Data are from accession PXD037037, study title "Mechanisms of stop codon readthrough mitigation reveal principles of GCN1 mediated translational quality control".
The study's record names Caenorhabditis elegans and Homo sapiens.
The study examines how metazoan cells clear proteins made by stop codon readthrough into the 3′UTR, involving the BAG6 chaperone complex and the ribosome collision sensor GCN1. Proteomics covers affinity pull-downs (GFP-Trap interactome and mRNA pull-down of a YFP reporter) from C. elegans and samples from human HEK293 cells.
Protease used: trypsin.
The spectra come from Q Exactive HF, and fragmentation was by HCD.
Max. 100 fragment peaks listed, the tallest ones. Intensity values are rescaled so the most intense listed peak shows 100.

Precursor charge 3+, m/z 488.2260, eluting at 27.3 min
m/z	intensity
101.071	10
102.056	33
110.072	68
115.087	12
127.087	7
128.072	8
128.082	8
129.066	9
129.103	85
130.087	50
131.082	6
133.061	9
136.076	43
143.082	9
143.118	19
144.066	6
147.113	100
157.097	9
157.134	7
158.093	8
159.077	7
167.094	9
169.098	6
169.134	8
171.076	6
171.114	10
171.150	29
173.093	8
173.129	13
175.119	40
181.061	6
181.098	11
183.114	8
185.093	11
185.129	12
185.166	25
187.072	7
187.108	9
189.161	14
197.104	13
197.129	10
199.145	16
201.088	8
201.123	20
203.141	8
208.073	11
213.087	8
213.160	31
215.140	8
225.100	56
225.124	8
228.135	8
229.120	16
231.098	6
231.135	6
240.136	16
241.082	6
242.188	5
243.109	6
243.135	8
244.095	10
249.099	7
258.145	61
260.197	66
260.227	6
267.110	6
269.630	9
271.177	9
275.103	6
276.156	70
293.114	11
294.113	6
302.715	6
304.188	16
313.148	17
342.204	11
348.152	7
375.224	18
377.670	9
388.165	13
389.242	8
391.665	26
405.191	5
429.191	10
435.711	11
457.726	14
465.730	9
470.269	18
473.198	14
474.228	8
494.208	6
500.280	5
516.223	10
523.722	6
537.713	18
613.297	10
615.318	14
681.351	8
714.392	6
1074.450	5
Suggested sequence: SHYQHEYELEK [99%]
PTMs: none
Bonds covered: 8 of 10
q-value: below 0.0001
From protein: HMG box domain-containing protein (swsn-3, Q9BL39)
Location: 73-83
Neutral mass: 1461.656 Da
Stretches of unproven order: S1-H2, H5-E6
Fragment ions: 101.071 imm(Q); 102.056 imm(E); 110.072 imm(H); 129.103 y1-H2O; 130.087 y1-NH3; 136.076 imm(Y); 147.113 y1; 197.104 a2; 225.100 b2; 258.145 y2-H2O; 276.156 y2; 388.165 b3; 389.242 y3; 391.665 b6^2; 429.191 internal HYQ; 473.198 b7^2; 474.228 y7^2; 500.280 y4-H2O; 516.223 b4; 537.713 b8^2; 681.351 y5